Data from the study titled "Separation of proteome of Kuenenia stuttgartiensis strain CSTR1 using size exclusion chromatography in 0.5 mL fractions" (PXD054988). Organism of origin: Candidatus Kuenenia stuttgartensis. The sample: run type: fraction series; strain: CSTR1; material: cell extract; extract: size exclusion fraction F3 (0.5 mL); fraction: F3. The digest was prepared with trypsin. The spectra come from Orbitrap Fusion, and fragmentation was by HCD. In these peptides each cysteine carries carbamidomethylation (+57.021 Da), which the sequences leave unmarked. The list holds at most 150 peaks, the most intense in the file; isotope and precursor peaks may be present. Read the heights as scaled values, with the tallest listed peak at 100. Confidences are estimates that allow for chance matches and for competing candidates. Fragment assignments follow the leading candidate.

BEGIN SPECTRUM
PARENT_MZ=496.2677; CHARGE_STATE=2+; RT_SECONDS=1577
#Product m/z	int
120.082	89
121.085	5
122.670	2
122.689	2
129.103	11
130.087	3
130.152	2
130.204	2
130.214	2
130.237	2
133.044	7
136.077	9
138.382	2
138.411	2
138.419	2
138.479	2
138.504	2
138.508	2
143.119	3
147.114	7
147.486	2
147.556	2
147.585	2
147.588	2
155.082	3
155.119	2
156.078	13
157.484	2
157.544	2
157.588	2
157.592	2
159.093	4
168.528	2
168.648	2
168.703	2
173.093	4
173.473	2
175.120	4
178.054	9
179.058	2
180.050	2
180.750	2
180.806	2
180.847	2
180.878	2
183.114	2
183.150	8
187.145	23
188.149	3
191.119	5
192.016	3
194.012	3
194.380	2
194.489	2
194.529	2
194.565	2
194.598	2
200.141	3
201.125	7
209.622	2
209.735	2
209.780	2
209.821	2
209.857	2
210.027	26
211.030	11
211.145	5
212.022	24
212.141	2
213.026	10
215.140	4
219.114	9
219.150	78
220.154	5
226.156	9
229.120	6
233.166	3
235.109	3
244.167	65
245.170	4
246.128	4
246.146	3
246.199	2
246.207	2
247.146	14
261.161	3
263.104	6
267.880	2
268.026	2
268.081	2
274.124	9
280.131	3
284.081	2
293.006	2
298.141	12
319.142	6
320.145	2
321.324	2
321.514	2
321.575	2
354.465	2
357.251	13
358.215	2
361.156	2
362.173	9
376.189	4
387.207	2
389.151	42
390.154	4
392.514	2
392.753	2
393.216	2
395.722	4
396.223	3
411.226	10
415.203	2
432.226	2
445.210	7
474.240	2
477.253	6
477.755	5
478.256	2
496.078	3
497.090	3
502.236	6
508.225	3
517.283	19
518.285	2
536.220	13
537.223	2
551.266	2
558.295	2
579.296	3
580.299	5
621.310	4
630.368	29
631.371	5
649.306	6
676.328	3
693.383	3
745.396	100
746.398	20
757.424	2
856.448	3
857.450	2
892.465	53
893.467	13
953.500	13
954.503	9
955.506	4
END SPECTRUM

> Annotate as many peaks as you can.
120.08 [imm(F)], 121.09 [imm(F) isotope], 129.10 [y1-H2O], 130.09 [y1-NH3], 133.04 [imm(C(cam))], 147.11 [y1], 183.15 [LP-CO internal], 201.13 [DI-CO internal], 211.15 [LP internal], 219.15 [a2], 220.15 [a2 isotope], 226.16 [y2-H2O], 229.12 [DI internal], 235.11 [FD-CO internal], 244.17 [y2], 245.17 [y2 isotope], 246.13 [IC-CO internal], 247.15 [b2], 263.10 [FD internal], 274.12 [IC internal], 357.25 [y3], 362.17 [b3], 376.19 [FDI internal], 387.21 [ICL internal], 389.15 [DIC internal], 390.15 [DIC internal isotope], 502.24 [DICL internal], 517.28 [y4], 518.29 [y4 isotope], 536.22 [FDIC internal], 537.22 [FDIC internal isotope], 630.37 [y5], 631.37 [y5 isotope], 745.40 [y6], 746.40 [y6 isotope], 892.47 [y7], 893.47 [y7 isotope]

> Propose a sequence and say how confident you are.
VFDICLPK (prob. 0.99)

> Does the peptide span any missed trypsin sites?
Missed sites: 0.